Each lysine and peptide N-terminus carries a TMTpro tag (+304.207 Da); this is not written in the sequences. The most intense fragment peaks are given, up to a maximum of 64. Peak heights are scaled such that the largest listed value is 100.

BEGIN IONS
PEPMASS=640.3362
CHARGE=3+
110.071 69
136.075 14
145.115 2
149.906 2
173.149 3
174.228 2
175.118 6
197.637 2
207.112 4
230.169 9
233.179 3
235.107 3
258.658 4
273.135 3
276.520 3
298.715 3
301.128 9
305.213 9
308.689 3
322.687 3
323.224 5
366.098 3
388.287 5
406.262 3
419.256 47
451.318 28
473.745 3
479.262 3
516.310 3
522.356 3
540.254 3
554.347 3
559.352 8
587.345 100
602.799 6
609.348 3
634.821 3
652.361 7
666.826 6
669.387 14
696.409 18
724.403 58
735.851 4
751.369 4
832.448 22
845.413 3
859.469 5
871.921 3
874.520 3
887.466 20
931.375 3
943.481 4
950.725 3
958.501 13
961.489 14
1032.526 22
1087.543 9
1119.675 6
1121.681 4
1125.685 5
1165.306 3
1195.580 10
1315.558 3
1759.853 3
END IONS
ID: NPAHYAEYW(diox)K
How sure: 90%
Not ruled out: n/a
Matched intensity: 80%
Cleavages seen: 9 of 9
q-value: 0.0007
Source protein: Enoyl-CoA delta isomerase 1, mitochondrial (Eci1, P42125)
Residues: 104-113
Fragment matches:
451.32	y1
669.39	y2
832.45	y3
961.49	y4
1032.53	y5
1195.58	y6
666.83	y7(2+)
419.26	b1
516.31	b2
587.35	b3
724.40	b4
887.47	b5
958.50	b6
1087.54	b7
652.36	y2-NH3
943.48	y4-H2O
559.35	a3
696.41	a4
859.47	a5
207.11	internal YA-CO
235.11	internal YA
273.14	internal HY-CO
301.13	internal HY
540.25	internal PAHYA
110.07	imm(H)
136.08	imm(Y)
305.21	cleaved tag

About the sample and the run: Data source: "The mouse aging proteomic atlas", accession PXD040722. This sample is of Mus musculus origin. Sample details: strain: C57BL/6J; genotype: wild type; mixed in run: ages 6, 15, 24 and 30 months. The protein sample was treated with trypsin for digestion. Mass spectrometer used: Orbitrap Fusion Lumos.